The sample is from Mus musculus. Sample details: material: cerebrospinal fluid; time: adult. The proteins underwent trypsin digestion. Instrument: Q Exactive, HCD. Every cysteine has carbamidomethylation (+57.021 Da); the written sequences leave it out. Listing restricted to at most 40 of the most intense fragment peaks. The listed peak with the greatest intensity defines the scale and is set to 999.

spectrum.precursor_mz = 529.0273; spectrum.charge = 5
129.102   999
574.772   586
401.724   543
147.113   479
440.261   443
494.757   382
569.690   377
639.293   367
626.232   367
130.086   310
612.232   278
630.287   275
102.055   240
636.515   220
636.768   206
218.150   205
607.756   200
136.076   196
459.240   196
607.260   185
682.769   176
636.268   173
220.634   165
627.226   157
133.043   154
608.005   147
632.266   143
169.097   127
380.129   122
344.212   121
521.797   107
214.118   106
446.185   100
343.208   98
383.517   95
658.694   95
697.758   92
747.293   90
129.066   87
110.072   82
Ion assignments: 147.113 = y1 | 218.150 = y2 | 344.212 = y6^2+ | 401.724 = y7^2+ | 459.240 = y8^2+ | 494.757 = y9^2+ | 574.772 = y10^2+ | 383.517 = y10^3+ | 639.293 = y11^2+ | 214.118 = b2 | 569.690 = b9^2+ | 380.129 = b9^3+ | 626.232 = b10^2+ | 682.769 = b11^2+ | 747.293 = b12^2+ | 129.102 = y1-H2O | 130.086 = y1-NH3 | 630.287 = y11-H2O^2+ | 102.055 = immonium E | 110.072 = immonium H | 133.043 = immonium C(cam)
Ranked matches: {"VNKECCHGDLLECADDRAELAK and a calcium ion in place of two protons (+37.947 Da), position not fixed by the fragments": "fairly high, 90%"}
Protein match: Albumin (Alb, P07724)
Residues: 265-286
Protein's organism: Mus musculus